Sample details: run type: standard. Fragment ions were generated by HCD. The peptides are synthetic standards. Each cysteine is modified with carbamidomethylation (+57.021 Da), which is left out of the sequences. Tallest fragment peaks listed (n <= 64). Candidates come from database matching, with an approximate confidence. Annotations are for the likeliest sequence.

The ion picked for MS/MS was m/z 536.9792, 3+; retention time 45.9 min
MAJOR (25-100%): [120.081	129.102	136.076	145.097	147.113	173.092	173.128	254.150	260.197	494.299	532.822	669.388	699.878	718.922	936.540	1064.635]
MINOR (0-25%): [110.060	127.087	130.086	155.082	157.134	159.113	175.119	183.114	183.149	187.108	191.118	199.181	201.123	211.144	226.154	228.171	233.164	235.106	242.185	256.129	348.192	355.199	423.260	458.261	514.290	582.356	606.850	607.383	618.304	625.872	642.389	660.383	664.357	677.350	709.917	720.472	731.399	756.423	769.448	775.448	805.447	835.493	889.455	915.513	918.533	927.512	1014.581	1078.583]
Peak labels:
129.102 y1-H2O+
130.086 y1-NH3+
136.076 Imm-Y
145.097 a2+
147.113 y1+
155.082 b2-H2O+
159.113 internal VS-CO
173.092 b2+
173.128 internal TV-CO
183.114 internal TV-H2O
187.108 internal VS
201.123 internal TV
228.171 internal VK
235.106 internal AY
242.185 y2-H2O+
254.150 b3-H2O+
260.197 y2+
348.192 internal LAY
423.260 y3+
458.261 internal KTDI
494.299 y4+
532.822 y9++
582.356 y10++
607.383 y5+
625.872 y11++
660.383 y12-H2O++
669.388 y12++
709.917 y13-H2O++
718.922 y13++
720.472 y6+
756.423 b8-H2O+
769.448 y14++
835.493 y7+
918.533 y8-H2O+
936.540 y8+
1064.635 y9+
What it could be:
* ATVSSVKTDILAYLK (prob. 0.99)
Mods: none | Monoisotopic mass: 1607.9134 Da | Matched intensity: 75% | Measured neutral mass: 1607.916 Da | Order not fixed by the main ion series: none